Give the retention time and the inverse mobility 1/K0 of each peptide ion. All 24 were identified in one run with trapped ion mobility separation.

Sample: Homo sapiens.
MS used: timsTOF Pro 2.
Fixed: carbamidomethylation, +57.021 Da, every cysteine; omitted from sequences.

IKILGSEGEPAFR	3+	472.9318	25.3	0.781
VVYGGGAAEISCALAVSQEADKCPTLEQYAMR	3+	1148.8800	43.8	1.134
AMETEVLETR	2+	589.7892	18.8	0.875
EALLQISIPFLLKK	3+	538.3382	50.2	0.852
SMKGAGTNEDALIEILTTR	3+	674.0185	41.9	0.867
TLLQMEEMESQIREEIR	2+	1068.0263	42.1	1.230
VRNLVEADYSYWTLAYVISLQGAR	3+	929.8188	51.5	1.132
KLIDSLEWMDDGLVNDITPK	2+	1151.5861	49.3	1.246
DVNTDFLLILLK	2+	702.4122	53.7	1.004
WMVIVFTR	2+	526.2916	42.7	0.858
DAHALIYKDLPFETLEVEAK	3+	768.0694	42.9	0.930
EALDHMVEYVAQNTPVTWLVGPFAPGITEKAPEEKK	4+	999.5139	51.4	1.073
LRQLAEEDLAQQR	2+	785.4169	15.4	1.028
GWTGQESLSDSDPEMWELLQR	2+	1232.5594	46.8	1.263
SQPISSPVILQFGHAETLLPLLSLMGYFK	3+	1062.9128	54.5	1.103
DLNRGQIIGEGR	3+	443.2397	14.1	0.735
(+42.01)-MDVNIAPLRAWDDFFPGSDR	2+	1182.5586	53.0	1.281
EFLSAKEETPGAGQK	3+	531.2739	13.7	0.800
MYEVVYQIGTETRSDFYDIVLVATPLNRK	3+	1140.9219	51.1	1.298
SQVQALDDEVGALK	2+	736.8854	28.2	0.987
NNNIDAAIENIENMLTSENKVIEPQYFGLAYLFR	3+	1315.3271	54.5	1.197
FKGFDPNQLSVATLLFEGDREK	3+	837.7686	46.9	1.084
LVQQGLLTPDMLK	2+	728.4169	37.9	1.013
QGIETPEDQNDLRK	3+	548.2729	12.3	0.796